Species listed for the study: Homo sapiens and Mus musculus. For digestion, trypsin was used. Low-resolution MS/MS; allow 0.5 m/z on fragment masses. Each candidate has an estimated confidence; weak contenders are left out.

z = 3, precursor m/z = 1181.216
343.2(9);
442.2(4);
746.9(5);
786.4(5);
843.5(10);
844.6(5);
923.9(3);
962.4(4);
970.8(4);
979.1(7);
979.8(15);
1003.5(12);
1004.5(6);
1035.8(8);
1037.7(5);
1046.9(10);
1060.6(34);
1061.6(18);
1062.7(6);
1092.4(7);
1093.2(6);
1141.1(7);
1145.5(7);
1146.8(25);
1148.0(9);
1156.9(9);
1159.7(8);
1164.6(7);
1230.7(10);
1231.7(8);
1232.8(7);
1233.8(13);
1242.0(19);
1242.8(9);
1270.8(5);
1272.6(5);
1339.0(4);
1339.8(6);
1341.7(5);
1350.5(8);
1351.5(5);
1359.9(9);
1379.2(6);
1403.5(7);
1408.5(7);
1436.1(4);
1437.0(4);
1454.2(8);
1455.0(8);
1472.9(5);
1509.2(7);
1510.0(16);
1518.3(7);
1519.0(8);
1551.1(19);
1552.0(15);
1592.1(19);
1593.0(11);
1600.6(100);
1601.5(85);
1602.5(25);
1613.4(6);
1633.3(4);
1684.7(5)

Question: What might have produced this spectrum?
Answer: NYMVQTEDQYSFIHEALLEAVGC(cam)GNTEVPAR
Confidence: near certain

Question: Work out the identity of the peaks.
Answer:
343.2: y3
442.2: y4
786.4: y7
843.5: y8
844.6: y8 M+1
979.1: b16^2
1003.5: y9
1004.5: y9 M+1
1035.8: b17^2
1060.6: y10
1061.6: y10 M+1
1156.9: b19^2
1159.7: y11
1230.7: y12
1231.7: y12 M+1
1242.0: b21^2
1272.6: b10
1339.0: y24^2
1350.5: b23^2
1359.9: y13
1403.5: y25^2
1454.2: y26^2
1472.9: y14
1551.1: b27^2
1600.6: b28^2

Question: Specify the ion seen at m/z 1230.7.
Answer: Peak m/z 1230.7 -> y12: the last 12 residues (AVGCGNTEVPAR), charge 1+.